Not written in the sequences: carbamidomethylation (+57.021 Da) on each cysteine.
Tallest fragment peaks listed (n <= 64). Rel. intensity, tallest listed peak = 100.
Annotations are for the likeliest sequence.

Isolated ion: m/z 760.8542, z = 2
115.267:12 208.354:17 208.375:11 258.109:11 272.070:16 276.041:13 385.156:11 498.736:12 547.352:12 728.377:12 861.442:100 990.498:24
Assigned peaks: 861.442: y7; 990.498: y8 +E; 258.109: b3 +EGA
First choice: EGALCEENMRGVR
Chance of being right: 90%
Other contenders: none in contention
Elemental formula: C59H101N21O22S2; Theoretical neutral mass: 1519.6871 Da; Error: +4.4 ppm; Explained intensity: 53%; Bond coverage: 3 of 12; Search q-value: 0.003; Measured neutral mass: 1519.694 Da; Residues the ladder does not order: E1-A3, L4-C5, E7-R13

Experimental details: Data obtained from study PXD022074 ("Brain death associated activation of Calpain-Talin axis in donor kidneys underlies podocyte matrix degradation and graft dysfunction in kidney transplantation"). The sample was prepared from Homo sapiens. The proteins underwent trypsin digestion. Spectra from Q Exactive HF.